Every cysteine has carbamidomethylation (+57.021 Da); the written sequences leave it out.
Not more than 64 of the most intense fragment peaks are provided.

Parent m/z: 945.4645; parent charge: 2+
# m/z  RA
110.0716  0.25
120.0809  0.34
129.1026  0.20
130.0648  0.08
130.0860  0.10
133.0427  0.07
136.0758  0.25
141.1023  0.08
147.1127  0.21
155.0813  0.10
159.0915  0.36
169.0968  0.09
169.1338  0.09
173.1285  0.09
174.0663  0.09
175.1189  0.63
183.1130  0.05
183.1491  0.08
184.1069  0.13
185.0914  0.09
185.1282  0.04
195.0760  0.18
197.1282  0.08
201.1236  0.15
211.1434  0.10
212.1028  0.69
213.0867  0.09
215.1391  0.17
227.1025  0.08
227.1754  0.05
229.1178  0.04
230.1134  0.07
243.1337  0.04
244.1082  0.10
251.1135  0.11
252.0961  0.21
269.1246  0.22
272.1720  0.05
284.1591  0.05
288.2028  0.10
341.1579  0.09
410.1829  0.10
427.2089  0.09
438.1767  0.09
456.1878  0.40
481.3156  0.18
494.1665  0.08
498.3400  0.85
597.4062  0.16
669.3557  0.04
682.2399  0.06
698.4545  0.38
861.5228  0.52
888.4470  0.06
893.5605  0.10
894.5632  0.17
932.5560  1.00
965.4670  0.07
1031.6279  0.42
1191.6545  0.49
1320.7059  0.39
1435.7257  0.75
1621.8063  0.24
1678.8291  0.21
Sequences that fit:
1. NPGWDECVAYTVPLIR: almost certain
Elemental formula: C85H128N22O25S; Calculated mass: 1888.9142 Da; Mass error: +0.1 ppm; Matched intensity: 77%; Backbone bonds with an ion: 14 of 15; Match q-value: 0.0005; Neutral mass: 1888.914 Da
Fragment annotation: immonium C(cam) 133.0427, immonium Y 136.0758, internal-PG 155.0813, immonium W 159.0915, internal-VP-CO 169.1338, internal-TV-CO 173.1285, y1 175.1189, internal-TV-H2O 183.1130, internal-PL-CO 183.1491, a2 184.1069, b2-NH3 195.0760, internal-VP 197.1282, internal-TV 201.1236, internal-PL 211.1434, b2 212.1028, internal-LI 227.1754, internal-GW 244.1082, b3-H2O 251.1135, b3-NH3 252.0961, b3 269.1246, y2 288.2028, b4-NH3 438.1767, internal-PGWD 456.1878, y4-NH3 481.3156, y4 498.3400, y5 597.4062, y6 698.4545, y7 861.5228, y15++ 888.4470, y8 932.5560, y9 1031.6279, y10 1191.6545, y11 1320.7059, y12 1435.7257, y13 1621.8063, y14 1678.8291

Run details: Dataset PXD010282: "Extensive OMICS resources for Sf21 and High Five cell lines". Organisms in this study: Spodoptera frugiperda and Trichoplusia ni. Conditions of this sample: strain: Sf21; material: cells; extract: tryptic peptides, high pH reversed-phase prefractionated; method: MaxQuant Andromeda peak list, HCD FTMS. enzyme=trypsin. Fragment m/z values are singly charged equivalents where a charge could be assigned, and as recorded otherwise.